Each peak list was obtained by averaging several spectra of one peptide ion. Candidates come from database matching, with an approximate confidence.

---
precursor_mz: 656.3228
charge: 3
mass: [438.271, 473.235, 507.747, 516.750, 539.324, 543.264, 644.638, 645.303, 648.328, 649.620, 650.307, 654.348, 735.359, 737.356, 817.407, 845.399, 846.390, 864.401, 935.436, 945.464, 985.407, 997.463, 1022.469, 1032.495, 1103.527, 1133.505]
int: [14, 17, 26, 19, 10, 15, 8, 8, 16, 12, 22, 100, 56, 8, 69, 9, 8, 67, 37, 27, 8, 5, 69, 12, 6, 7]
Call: RPALTDYQSAESEQLMK [very strong]
Cleavages seen: 10 of 16 | Residues whose order the peaks leave open: R1-L4, E13-L15, M16-K17
Ion assignments:
438.271  b4
473.235  b8^2
507.747  b9-18^2
516.750  b9^2
539.324  b5
543.264  b10-18^2
648.328  y5
650.307  precursor-18^3
654.348  b6
735.359  y6
817.407  b7
845.399  b15^2
846.390  y7-18
864.401  y7
935.436  y8
945.464  b8
1022.469  y9
1032.495  b9
1103.527  b10
1133.505  y10-17

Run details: The sample originates from Zea mays. Fragmentation = CID.